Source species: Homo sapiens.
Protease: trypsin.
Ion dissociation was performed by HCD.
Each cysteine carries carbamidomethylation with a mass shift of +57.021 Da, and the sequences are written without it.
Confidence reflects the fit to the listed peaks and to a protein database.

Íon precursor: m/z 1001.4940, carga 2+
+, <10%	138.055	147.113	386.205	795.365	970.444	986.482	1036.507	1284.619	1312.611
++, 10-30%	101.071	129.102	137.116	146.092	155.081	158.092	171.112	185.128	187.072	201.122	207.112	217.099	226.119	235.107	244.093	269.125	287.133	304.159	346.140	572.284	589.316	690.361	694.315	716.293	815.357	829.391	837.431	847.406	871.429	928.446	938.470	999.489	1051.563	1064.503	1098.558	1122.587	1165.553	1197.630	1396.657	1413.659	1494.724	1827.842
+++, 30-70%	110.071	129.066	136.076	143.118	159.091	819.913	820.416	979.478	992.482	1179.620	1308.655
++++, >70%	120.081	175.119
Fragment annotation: 175.119 y1 | 304.159 y2 | 589.316 y4 | 690.361 y5 | 837.431 y6 | 938.470 y7 | 1051.563 y8 | 1122.587 y9 | 1179.620 y10 | 1308.655 y11 | 819.913 y14(2+) | 235.107 b2 | 694.315 b6 | 1064.503 b10 | 1165.553 b11 | 1312.611 b12 | 1413.659 b13 | 1827.842 b16 | 158.092 y1-NH3 | 287.133 y2-NH3 | 386.205 y3-NH3 | 572.284 y4-NH3 | 217.099 b2-H2O | 346.140 b3-H2O | 1396.657 b13-NH3 | 207.112 a2 | 1036.507 a10 | 1284.619 a12 | 992.482 precursor-H2O(2+) | 101.071 int GA-CO | 129.066 int GA | 185.128 int AI | 187.072 int EG | 120.081 immonium F | 159.091 immonium W | 820.416 y14(2+) 13C
Suggested sequence: FSESSREGAITFTWVER
Confidence: very high
Modifications: none
Theoretical neutral mass: 2000.9592 Da
Precursor error: +7.1 ppm
Share of listed intensity explained: 62%
Bonds covered: 12 of 16
Taxon: Homo sapiens
Order taken from the database: F1-S2, S4-R6, W14-V15